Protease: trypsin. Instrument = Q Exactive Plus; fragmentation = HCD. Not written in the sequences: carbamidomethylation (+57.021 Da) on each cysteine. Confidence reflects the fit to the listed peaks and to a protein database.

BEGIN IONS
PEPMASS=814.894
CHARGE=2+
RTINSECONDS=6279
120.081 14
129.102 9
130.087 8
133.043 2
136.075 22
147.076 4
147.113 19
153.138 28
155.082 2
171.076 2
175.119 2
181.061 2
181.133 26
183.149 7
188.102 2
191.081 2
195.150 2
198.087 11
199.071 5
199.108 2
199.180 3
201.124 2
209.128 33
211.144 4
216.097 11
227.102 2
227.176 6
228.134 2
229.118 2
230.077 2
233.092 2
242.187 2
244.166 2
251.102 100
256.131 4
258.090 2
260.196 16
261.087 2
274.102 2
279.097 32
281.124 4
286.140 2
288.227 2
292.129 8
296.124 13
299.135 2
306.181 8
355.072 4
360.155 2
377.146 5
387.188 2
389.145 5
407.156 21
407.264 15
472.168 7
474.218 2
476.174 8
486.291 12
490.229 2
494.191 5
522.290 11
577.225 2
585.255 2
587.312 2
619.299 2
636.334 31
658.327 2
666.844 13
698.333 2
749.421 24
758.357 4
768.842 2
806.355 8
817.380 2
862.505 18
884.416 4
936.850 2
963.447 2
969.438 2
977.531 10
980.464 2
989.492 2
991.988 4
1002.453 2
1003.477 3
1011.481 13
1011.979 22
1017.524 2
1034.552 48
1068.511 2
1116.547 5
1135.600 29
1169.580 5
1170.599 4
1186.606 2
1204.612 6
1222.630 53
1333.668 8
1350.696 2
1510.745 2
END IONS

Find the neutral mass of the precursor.
It comes to 1627.773 Da, via (m/z − 1.00728) × 2.

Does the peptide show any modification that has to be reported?
None.

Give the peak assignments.
147.113 -> y1, 260.196 -> y2, 407.264 -> y3, 522.290 -> y4, 636.334 -> y5, 749.421 -> y6, 862.505 -> y7, 977.531 -> y8, 1034.552 -> y9, 1135.600 -> y10, 1222.630 -> y11, 1350.696 -> y12, 279.097 -> b2, 407.156 -> b3, 494.191 -> b4, 129.102 -> y1-H2O, 130.087 -> y1-NH3, 242.187 -> y2-H2O, 1017.524 -> y9-NH3, 1204.612 -> y11-H2O, 1333.668 -> y12-NH3, 666.844 -> y12-H2O++, 261.087 -> b2-H2O, 389.145 -> b3-H2O, 476.174 -> b4-H2O, 577.225 -> b5-H2O, 251.102 -> a2, 188.102 -> internal-QS-CO, 198.087 -> internal-QS-H2O, 199.180 -> internal-LI-CO, 201.124 -> internal-DL-CO, 216.097 -> internal-QS, 227.176 -> internal-LI, 228.134 -> internal-IN, 229.118 -> internal-DL, 230.077 -> internal-ND, 274.102 -> internal-TGD, 286.140 -> internal-GDL, 292.129 -> internal-YQ, 377.146 -> internal-NDF, 387.188 -> internal-TGDL, 490.229 -> internal-INDF, 120.081 -> immonium F, 136.075 -> immonium Y

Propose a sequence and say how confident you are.
1. DYQSTGDLINDFLK - 99%

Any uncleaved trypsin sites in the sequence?
None present.

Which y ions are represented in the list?
y1, y2, y3, y4, y5, y6, y7, y8, y9, y10, y11 and y12.

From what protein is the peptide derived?
Glucokinase (GL50803_008826, E2RU42, Giardia intestinalis), residues 42 to 55.

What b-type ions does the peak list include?
b2, b3 and b4.